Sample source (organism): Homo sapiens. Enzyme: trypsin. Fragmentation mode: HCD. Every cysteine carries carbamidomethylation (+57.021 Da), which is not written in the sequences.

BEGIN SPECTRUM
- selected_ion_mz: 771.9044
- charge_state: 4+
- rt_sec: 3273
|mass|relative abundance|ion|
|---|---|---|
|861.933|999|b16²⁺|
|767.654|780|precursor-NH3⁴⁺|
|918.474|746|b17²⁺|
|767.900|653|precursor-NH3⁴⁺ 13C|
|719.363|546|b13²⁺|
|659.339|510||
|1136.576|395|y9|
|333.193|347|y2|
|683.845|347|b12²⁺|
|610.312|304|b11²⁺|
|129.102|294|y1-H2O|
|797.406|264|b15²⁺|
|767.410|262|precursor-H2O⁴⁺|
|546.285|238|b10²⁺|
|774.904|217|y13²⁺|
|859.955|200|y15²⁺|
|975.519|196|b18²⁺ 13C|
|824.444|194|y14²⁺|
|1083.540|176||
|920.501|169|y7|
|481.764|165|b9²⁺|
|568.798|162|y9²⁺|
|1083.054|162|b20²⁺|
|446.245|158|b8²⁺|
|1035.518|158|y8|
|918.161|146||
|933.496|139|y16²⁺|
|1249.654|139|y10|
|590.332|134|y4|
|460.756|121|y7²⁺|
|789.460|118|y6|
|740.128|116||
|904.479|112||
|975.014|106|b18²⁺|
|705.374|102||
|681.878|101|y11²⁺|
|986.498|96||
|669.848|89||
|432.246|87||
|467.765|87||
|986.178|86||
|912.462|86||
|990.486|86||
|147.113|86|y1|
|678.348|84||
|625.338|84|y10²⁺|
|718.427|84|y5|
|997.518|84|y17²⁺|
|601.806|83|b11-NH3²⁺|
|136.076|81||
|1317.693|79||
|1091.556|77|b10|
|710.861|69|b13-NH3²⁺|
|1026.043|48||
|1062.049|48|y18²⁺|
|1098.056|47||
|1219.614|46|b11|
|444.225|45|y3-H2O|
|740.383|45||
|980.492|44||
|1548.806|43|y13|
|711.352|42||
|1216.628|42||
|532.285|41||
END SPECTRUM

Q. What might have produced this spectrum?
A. (pyro)-QSSAKRHLAEQFAVGEIITDMAKKEWK
Reliability: confident, 99%